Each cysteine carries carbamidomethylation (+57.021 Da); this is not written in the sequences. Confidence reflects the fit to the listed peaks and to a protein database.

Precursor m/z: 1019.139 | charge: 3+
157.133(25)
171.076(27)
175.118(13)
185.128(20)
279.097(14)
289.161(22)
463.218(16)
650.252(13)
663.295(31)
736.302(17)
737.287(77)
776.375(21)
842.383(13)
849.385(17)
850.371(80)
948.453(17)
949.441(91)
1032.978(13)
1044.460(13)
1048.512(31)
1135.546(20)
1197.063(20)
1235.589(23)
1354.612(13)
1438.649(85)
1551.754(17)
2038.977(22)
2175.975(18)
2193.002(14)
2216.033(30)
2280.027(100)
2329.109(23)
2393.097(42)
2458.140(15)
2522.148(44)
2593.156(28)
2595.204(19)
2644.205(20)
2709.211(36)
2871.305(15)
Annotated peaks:
- 157.133: a2
- 175.118: y1
- 185.128: b2
- 279.097: YD internal
- 289.161: y2
- 463.218: b4
- 650.252: y5
- 663.295: b6
- 737.287: y6
- 776.375: b7
- 850.371: y7
- 949.441: y8
- 1032.978: y18(2+)
- 1048.512: y9
- 1135.546: y10
- 1197.063: y21(2+)
- 1354.612: y24(2+)
- 1438.649: y13
- 1551.754: y14
- 2175.975: y19-NH3
- 2193.002: y19
- 2216.033: y20-CH4SO
- 2280.027: y20
- 2329.109: y21-CH4SO
- 2393.097: y21
- 2458.140: y22-CH4SO
- 2522.148: y22
- 2593.156: y23
- 2644.205: y24-CH4SO
- 2871.305: y25
Ranking:
#1 ALYDAELSQM(+15.99)QTHISDTSVVLSMDN(+0.98)NR, highly likely, 85%
#2 ALYDAELSQM(+15.99)QTHISDTSVVLSMDNN(+0.98)R, less likely, 10%
Mods: oxidation on M10 and deamidation on N25; Molecular formula: C126H203N35O49S2; Calculated monoisotopic mass: 3054.3910 Da; Matched intensity: 83%; Cleavages seen: 18 of 26; Neutral mass: 3054.395 Da

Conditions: Sample organism: Homo sapiens. Conditions of this sample: material: kidney glomeruli (laser-microdissected, FFPE biopsy); clinical group: primary focal segmental glomerulosclerosis. The proteins had been digested by trypsin. Run on Q Exactive.